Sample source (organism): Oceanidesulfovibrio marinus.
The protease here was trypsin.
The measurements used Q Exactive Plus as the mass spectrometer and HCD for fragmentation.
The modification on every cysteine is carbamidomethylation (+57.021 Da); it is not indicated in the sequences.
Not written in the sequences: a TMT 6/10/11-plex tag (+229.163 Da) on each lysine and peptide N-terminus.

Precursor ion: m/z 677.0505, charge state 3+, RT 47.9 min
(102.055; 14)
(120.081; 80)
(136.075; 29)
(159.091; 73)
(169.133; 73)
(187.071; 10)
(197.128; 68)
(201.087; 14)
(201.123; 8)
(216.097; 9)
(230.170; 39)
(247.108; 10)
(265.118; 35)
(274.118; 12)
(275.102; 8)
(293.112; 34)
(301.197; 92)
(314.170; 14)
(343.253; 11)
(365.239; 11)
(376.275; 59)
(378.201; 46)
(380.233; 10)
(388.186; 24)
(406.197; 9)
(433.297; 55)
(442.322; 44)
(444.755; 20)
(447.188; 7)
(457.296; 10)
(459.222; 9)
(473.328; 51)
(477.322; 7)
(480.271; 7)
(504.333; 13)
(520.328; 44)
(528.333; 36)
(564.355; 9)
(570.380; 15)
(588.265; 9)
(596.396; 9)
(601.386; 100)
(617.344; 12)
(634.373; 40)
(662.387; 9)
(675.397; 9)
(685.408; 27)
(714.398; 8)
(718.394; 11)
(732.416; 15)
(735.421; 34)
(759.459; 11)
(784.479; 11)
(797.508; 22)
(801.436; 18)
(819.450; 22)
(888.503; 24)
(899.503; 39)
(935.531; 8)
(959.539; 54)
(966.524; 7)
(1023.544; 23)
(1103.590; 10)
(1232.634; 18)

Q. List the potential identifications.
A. NLIDVDFGEPVPQK (almost certain, 99%)

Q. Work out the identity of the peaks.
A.
- 601.386: y3
- 301.197: y3(2+)
- 120.081: Imm-F
- 376.275: y1
- 899.503: b6
- 230.170: tag ion
- 685.408: b4
- 797.508: y5
- 1232.634: b9
- 570.380: b3
- 102.055: Imm-E
- 504.333: y2
- 784.479: b5
- 1103.590: b8
- 457.296: b2

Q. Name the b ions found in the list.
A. b2, b3, b4, b5, b6, b8 and b9.

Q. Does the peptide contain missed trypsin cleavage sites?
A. No missed sites.

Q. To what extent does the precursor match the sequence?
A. Taking 677.0505 as the calculated m/z, the error equals 0.0 ppm.